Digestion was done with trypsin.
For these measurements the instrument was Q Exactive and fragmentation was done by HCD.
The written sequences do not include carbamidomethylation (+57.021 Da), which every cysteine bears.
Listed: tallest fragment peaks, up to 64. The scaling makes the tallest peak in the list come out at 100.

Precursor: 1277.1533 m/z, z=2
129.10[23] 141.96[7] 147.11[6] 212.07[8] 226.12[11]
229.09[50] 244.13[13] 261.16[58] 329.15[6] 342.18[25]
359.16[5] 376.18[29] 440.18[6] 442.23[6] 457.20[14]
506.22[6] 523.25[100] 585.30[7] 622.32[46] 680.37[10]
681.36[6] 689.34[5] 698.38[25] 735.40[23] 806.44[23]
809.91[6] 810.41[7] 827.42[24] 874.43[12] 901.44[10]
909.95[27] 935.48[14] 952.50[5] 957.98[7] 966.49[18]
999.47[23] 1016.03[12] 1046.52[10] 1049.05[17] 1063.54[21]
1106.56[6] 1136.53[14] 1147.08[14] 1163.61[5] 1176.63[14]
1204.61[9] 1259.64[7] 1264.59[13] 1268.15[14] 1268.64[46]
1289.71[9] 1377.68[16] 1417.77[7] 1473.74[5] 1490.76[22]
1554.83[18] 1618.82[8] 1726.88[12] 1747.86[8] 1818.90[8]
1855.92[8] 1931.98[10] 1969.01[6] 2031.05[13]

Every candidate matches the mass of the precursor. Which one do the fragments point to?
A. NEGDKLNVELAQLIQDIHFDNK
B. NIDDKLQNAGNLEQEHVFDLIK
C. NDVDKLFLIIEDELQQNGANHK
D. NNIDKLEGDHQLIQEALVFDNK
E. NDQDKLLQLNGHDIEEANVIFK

D, peptide NNIDKLEGDHQLIQEALVFDNK. Series b and y, matched ions: 9 for A, 4 for B, 2 for C, 41 for D and 3 for E.

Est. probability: 99%
Marked peaks: 129.10 [y1-H2O], 147.11 [y1], 212.07 [b2-NH3], 229.09 [b2], 244.13 [y2-NH3], 261.16 [y2], 329.15 [internal QEA], 342.18 [b3], 359.16 [y3-NH3], 376.18 [y3], 440.18 [b4-NH3], 442.23 [internal IQEA], 457.20 [b4], 506.22 [y4-NH3], 523.25 [y4], 585.30 [b5], 622.32 [y5], 680.37 [b6-H2O], 681.36 [b6-NH3], 689.34 [b12^2+], 698.38 [b6], 735.40 [y6], 806.44 [y7], 809.91 [b14^2+], 810.41 [b14^2+ M+1], 827.42 [b7], 874.43 [b15^2+], 901.44 [b16-NH3^2+], 909.95 [b16^2+], 935.48 [y8], 957.98 [b17-NH3^2+], 966.49 [b17^2+], 999.47 [b9], 1016.03 [b18^2+], 1046.52 [y9-NH3], 1049.05 [y18^2+], 1063.54 [y9], 1106.56 [y19^2+], 1136.53 [b10], 1147.08 [b20^2+], 1176.63 [y10], 1264.59 [b11], 1268.15 [parent-H2O^2+], 1268.64 [parent-NH3^2+], 1289.71 [y11], 1377.68 [b12], 1417.77 [y12], 1473.74 [b13-NH3], 1490.76 [b13], 1554.83 [y13], 1618.82 [b14], 1726.88 [y15], 1747.86 [b15], 1818.90 [b16], 1855.92 [y16], 1931.98 [b17], 1969.01 [y17], 2031.05 [b18]